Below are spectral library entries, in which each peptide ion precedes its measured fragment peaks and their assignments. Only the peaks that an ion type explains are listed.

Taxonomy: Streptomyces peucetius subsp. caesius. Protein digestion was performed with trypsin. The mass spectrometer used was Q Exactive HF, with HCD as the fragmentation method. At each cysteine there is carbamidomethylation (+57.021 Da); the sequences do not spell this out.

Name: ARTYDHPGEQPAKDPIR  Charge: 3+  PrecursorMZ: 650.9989
[
1207.628 = 5 [y11]
1155.509 = 8 [b10]
1110.575 = 7 [y10]
1027.465 = 7 [b9]
823.388 = 5 [b7-H2O]
796.467 = 54 [y7]
783.870 = 9 [b14^2+]
775.348 = 7 [b14-NH3^2+]
774.863 = 7 [b14-H2O^2+]
744.341 = 52 [b6]
726.338 = 6 [b6-H2O]
716.351 = 7 [a6]
699.423 = 5 [y6]
628.379 = 6 [y5]
607.283 = 49 [b5]
604.329 = 11 [y11^2+]
595.814 = 4 [y11-NH3^2+]
578.262 = 8 [b10^2+]
514.236 = 17 [b9^2+]
449.714 = 6 [b8^2+]
398.738 = 8 [y7^2+]
385.256 = 100 [y3]
372.674 = 9 [b6^2+]
368.232 = 5 [y3-NH3]
315.133 = 3 [internal-GEQ]
288.200 = 3 [y2]
284.124 = 15 [internal-PGE]
211.119 = 6 [b2-NH3]
175.119 = 19 [y1]
155.082 = 7 [internal-PG]
136.076 = 6 [immonium Y]
]
Estimated confidence: very strong

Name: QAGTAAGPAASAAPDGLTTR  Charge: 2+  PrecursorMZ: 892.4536
[
1426.719 = 21 [y16]
1355.691 = 49 [y15]
1284.654 = 100 [y14]
1227.635 = 81 [y13]
1059.551 = 29 [y11]
988.507 = 43 [y10]
901.476 = 26 [y9]
883.446 = 34 [parent-H2O^2+]
830.440 = 25 [y8]
759.401 = 49 [y7]
708.334 = 6 [b9-NH3]
547.321 = 67 [y5]
540.244 = 9 [b7-NH3]
539.258 = 9 [b7-H2O]
483.220 = 10 [b6-NH3]
482.236 = 11 [b6-H2O]
429.206 = 7 [b5]
412.184 = 21 [b5-NH3]
411.200 = 15 [b5-H2O]
377.216 = 7 [y3]
358.172 = 8 [b4]
341.146 = 18 [b4-NH3]
340.162 = 12 [b4-H2O]
301.150 = 5 [internal-AGTA]
297.156 = 5 [internal-AAGP]
257.125 = 5 [b3]
240.133 = 7 [internal-PAA]
230.114 = 6 [internal-AGT]
226.119 = 9 [internal-AGP]
212.103 = 11 [internal-AGT-H2O]
200.103 = 20 [b2]
182.093 = 7 [b2-H2O]
175.119 = 10 [y1]
172.108 = 7 [a2]
169.096 = 4 [internal-PA]
155.082 = 9 [internal-GP]
]
Estimated confidence: very strong

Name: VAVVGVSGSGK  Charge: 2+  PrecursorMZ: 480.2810
[
860.485 = 4 [y10]
789.444 = 11 [y9]
690.378 = 31 [y8]
591.310 = 49 [y7]
534.288 = 6 [y6]
435.221 = 19 [y5]
348.188 = 8 [y4]
291.168 = 5 [y3]
270.181 = 28 [b3]
256.166 = 3 [internal-VVG]
204.133 = 7 [y2]
199.144 = 9 [internal-VV]
186.124 = 3 [y2-H2O]
171.149 = 21 [internal-VV-CO]
171.113 = 72 [b2]
157.098 = 4 [internal-VG]
147.113 = 14 [y1]
143.118 = 48 [a2]
130.086 = 9 [y1-NH3]
129.103 = 24 [y1-H2O]
84.081 = 22 [immonium K-NH3]
72.081 = 100 [immonium V]
]
Estimated confidence: very strong

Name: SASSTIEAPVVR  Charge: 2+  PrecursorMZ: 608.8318
[
971.540 = 18 [y9]
884.524 = 36 [y8]
783.469 = 67 [y7]
670.388 = 100 [y6]
652.379 = 11 [y6-H2O]
541.345 = 75 [y5]
470.307 = 46 [y4]
453.281 = 13 [y4-NH3]
416.179 = 9 [b5-H2O]
246.110 = 14 [b3]
228.098 = 23 [b3-H2O]
201.087 = 15 [internal-EA]
197.130 = 11 [internal-PV]
175.120 = 27 [y1]
159.077 = 63 [b2]
131.081 = 54 [a2]
]
Estimated confidence: very strong

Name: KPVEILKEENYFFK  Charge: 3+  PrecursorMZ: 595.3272
[
1217.618 = 7 [y9]
1104.541 = 13 [y8]
976.441 = 14 [y7]
847.396 = 9 [y6]
828.434 = 7 [y13^2+]
718.355 = 4 [y5]
680.435 = 7 [b6]
604.312 = 5 [y4]
567.354 = 11 [b5]
454.264 = 4 [b4]
441.254 = 10 [y3]
439.256 = 18 [internal-PVEI]
425.179 = 4 [internal-NYF]
342.202 = 4 [internal-VEI]
326.172 = 34 [internal-PVE]
307.212 = 7 [b3-H2O]
294.182 = 18 [y2]
226.155 = 5 [b2]
147.113 = 24 [y1]
136.076 = 13 [immonium Y]
130.087 = 17 [y1-NH3]
129.103 = 100 [y1-H2O]
]
Estimated confidence: very strong